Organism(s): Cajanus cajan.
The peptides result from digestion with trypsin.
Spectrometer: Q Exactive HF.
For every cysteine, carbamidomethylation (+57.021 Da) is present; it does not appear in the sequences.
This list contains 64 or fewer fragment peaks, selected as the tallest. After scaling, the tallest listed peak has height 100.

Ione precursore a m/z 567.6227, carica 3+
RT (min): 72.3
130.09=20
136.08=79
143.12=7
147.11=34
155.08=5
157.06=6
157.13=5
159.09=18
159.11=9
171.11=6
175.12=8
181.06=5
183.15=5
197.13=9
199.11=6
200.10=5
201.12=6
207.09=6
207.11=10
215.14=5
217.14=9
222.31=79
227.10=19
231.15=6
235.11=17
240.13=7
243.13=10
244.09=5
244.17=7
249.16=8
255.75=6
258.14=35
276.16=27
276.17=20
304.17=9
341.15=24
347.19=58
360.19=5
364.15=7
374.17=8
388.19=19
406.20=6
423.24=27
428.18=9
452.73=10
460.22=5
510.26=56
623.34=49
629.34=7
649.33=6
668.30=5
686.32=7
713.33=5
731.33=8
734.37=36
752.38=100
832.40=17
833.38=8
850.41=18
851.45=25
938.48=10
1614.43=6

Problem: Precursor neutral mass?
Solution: It is 1699.846 Da, since (m/z − 1.00728) × 3 gives that value.

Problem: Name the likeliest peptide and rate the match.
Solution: {"FKFPENSVELYAEK": "firm, 99%"}

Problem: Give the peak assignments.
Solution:
- y(6), 752.38
- Imm-Y, 136.08
- y(3), 347.19
- y(4), 510.26
- y(5), 623.34
- y(6)-H2O, 734.37
- y(2)-H2O, 258.14
- y(1), 147.11
- b(3), 423.24
- y(2), 276.16
- y(7), 851.45
- internal PEN, 341.15
- b(2), 276.17
- y(1)-NH3, 130.09
- internal ELY-H2O, 388.19
- internal PE, 227.10
- b(7), 850.41
- b(7)-H2O, 832.40
- internal YA, 235.11
- y(8), 938.48
- internal EL, 243.13
- internal YA-CO, 207.11
- internal PENS, 428.18
- internal FPE, 374.17
- b(7)-NH3, 833.38
- internal YAE, 364.15
- internal ELY, 406.20
- b(5), 649.33
- internal PE-CO, 199.11
- internal EL-CO, 215.14
- internal EN, 244.09

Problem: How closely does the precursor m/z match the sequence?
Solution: Error in ppm: +0.3 (calculated m/z 567.6225).

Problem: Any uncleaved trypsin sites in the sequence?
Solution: 1 found, after K2.

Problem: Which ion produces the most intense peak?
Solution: m/z 752.38, ion y(6), the last 6 residues (ELYAEK), charge 1+.